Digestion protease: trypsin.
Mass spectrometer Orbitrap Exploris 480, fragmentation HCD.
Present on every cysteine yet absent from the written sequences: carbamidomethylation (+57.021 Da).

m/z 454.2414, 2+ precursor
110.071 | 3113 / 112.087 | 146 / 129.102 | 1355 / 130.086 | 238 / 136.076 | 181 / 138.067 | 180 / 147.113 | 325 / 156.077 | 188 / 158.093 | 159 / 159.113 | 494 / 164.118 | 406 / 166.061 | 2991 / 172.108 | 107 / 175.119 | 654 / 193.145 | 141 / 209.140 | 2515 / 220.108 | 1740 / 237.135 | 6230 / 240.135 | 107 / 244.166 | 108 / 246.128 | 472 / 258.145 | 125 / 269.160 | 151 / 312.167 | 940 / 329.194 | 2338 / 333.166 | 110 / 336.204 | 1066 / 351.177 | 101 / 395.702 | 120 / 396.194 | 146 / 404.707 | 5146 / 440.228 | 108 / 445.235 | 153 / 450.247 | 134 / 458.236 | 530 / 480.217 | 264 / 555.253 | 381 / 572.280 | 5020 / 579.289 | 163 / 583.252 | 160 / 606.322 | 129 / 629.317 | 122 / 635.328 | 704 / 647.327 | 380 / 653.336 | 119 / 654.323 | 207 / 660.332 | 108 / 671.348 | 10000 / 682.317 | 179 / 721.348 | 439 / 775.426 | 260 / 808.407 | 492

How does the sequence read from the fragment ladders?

The precursor is at m/z 454.2414, its charge is 2+, and its neutral mass is 906.468 Da.

In the y series, reading runs from the C-terminus and begins at water plus a proton (19.018):
y1 175.119: +156.101 = R
y3 329.194: +154.075 = perhaps G + P (order unknown)
y4 458.236: +129.042 = E
y5 572.280: +114.044 = N
y6 671.348: +99.068 = V
y7 808.407: +137.059 = H
Whole peptide (MH+) minus the last y ion: 99.07 = V

Starting from a proton (1.007), the b series reads from the N-terminus:
b2 237.135: +236.128 = perhaps H + V (order unknown)
b3 336.204: +99.069 = V
b4 450.247: +114.043 = N
b5 579.289: +129.042 = E
From: last b ion; to: whole peptide (MH+ - H2O); difference: 310.18 = a gap, not read here

Result: VHVNE[154.075 Da]R, incomplete where a mass is shown.

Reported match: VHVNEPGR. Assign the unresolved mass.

154.075 = PG (calculated 154.074)
Whole peptide: calculated 906.467 Da, measured 906.468.

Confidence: 0.99
Peaks accounted for: {"110.071": "imm. H", "112.087": "imm. R-NH3", "158.093": "y1-NH3", "175.119": "y1", "209.140": "a2", "237.135": "b2", "312.167": "y3-NH3", "329.194": "y3", "336.204": "b3", "351.177": "int(HVN)", "395.702": "y7-H2O 2+", "396.194": "y7-NH3 2+", "404.707": "y7 2+", "440.228": "y4-H2O", "445.235": "parent-H2O 2+", "450.247": "b4", "458.236": "y4", "555.253": "y5-NH3", "572.280": "y5", "579.289": "b5", "653.336": "y6-H2O", "654.323": "y6-NH3", "671.348": "y6", "808.407": "y7"}